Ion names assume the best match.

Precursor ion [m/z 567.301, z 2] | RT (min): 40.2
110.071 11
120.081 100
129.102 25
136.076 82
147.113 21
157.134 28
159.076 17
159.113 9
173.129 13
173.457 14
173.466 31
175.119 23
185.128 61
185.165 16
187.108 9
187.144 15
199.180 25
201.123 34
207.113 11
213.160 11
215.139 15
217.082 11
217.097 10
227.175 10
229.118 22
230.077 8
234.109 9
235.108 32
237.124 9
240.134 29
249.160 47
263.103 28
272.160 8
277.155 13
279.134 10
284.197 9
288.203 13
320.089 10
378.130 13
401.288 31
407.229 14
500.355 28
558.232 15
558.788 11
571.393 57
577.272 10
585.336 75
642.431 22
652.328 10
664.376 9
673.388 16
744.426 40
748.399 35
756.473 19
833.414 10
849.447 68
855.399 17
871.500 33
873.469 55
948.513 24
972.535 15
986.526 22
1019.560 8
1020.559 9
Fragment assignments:
y1 +R	175.119
y2 +I	288.203
y3 +L	401.288
y4 +V	500.355
y5 +A	571.393
y6 +A	642.431
y7 +N	756.473
y8 +D	871.500
y9 +D	986.526
b2 +FD	263.103
b3 +D	378.130
a2	235.108
parent-NH3++	558.788
int AVL	284.197
Imm-F	120.081
Peptide: FDDNAAVLIR
Chance of being right: 99%
Mods: none | Chemical formula: C50H80N14O16 | Calculated monoisotopic mass: 1132.5877 Da | Intensity explained: 29% | Residues the ladder does not order: none

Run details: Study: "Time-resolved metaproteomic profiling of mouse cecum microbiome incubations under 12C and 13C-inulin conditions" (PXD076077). Proteins were digested with trypsin. Fragmentation: HCD; instrument: Orbitrap Fusion.